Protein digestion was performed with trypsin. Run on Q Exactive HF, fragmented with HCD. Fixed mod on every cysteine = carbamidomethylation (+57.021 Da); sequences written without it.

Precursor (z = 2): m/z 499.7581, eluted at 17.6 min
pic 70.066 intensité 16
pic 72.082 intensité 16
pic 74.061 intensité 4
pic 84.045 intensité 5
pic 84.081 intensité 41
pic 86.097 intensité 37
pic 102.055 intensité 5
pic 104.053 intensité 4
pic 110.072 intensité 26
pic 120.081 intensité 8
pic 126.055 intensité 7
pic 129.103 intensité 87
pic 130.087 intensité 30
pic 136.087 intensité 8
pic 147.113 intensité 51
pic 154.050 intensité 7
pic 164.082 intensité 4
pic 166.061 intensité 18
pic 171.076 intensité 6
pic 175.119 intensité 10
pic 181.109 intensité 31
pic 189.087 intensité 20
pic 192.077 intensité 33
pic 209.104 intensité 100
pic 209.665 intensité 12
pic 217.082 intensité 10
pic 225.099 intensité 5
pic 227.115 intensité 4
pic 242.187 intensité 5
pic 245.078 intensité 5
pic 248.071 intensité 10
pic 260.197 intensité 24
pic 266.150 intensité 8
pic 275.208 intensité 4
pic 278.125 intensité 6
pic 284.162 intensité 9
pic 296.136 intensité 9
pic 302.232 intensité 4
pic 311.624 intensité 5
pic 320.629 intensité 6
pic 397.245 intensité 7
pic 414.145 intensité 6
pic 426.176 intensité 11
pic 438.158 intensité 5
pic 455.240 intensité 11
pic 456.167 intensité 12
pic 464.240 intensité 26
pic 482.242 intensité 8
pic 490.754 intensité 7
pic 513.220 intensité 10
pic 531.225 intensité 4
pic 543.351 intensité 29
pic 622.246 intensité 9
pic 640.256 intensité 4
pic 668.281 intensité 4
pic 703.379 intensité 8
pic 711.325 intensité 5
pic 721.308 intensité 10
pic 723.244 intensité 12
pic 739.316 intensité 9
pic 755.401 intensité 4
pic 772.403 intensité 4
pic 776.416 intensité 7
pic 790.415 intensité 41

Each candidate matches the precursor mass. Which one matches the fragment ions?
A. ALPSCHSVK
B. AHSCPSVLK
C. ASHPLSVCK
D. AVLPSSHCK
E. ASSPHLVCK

B

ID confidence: 99%
Fragment annotation: 70.066 = imm. P, 72.082 = imm. V, 84.081 = imm. K-NH3, 86.097 = imm. L/I, 110.072 = imm. H, 129.103 = y1-H2O, 130.087 = y1-NH3, 147.113 = y1, 181.109 = a2, 209.104 = b2, 225.099 = internal HS, 242.187 = y2-H2O, 248.071 = internal SC, 260.197 = y2, 266.150 = internal PSV-H2O, 278.125 = b3-H2O, 284.162 = internal PSV, 296.136 = b3, 311.624 = b6-H2O²⁺, 320.629 = b6²⁺, 397.245 = internal PSVL, 438.158 = b4-H2O, 455.240 = y8-H2O²⁺, 456.167 = b4, 464.240 = y8²⁺, 490.754 = prec-H2O²⁺, 543.351 = y5, 622.246 = b6-H2O, 640.256 = b6, 703.379 = y6, 711.325 = a7, 721.308 = b7-H2O, 739.316 = b7, 772.403 = y7-H2O, 790.415 = y7